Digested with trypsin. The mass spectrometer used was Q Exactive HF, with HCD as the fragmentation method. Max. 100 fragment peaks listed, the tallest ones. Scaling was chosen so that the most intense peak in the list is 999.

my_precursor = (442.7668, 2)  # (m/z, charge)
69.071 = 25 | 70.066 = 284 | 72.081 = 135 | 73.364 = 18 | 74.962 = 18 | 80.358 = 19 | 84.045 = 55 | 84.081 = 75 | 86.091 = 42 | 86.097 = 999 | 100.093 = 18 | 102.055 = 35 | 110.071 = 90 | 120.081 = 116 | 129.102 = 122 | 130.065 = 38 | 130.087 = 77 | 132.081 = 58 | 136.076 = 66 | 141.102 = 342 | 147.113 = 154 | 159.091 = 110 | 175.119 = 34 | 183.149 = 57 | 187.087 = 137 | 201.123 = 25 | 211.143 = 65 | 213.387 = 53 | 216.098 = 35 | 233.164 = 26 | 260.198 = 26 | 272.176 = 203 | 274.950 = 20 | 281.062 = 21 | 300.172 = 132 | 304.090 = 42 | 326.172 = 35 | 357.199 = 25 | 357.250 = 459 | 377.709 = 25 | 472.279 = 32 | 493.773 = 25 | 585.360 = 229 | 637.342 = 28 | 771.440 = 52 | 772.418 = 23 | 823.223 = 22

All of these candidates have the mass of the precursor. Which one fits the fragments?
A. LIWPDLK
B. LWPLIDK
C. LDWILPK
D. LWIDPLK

Answer: D
Count the b and y ions that match: 4 for A, 4 for B, 3 for C and 7 for D.

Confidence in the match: confident
Interpreted peaks: 70.066 (P immonium) | 84.081 (K-NH3 immonium) | 86.097 (L/I immonium) | 129.102 (y1-H2O) | 130.087 (y1-NH3) | 147.113 (y1) | 159.091 (W immonium) | 183.149 (int PL-CO) | 211.143 (int PL) | 260.198 (y2) | 272.176 (a2) | 300.172 (b2) | 326.172 (int IDP) | 357.250 (y3) | 377.709 (y6-NH3²⁺) | 472.279 (y4) | 585.360 (y5) | 771.440 (y6)